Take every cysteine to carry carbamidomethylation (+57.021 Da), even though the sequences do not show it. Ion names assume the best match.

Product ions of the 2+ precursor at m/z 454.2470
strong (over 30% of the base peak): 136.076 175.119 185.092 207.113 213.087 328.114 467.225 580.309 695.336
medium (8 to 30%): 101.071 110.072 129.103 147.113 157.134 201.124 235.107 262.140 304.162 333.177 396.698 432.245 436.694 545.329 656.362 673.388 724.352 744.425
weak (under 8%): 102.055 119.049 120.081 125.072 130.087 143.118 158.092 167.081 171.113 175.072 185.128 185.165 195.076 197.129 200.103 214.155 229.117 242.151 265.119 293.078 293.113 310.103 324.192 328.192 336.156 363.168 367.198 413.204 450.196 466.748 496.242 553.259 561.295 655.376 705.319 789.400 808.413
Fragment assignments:
- 147.113: y1 +K
- 262.140: y2 +D
- 333.177: y3 +A
- 432.245: y4 +V
- 545.329: y5 +L
- 673.388: y6 +Q
- 744.425: y7 +A
- 235.107: b2 +YA
- 363.168: b3 +Q
- 129.103: y1-H2O
- 130.087: y1-NH3
- 655.376: y6-H2O
- 656.362: y6-NH3
- 328.192: y6-H2O²⁺
- 207.113: a2
- 101.071: immonium Q
- 136.076: immonium Y
Sequence: YAQLVADK
Probability: 99%
Other possibilities: none
Formula: C41H66N10O13 | Calculated monoisotopic mass: 906.4811 Da | Matched intensity: 37% | From protein: Phosphoenolpyruvate carboxylase (ppc, A0AAW9D4N2) | Position in protein: 863-870 | Neutral mass: 906.479 Da | Residues whose order the peaks leave open: none

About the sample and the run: Species in the dataset: Homo sapiens and Burkholderia thailandensis. Experimental condition: extract: total lysate (input); fraction: gel band 9. Cleaved with trypsin. MS/MS acquired on Q Exactive.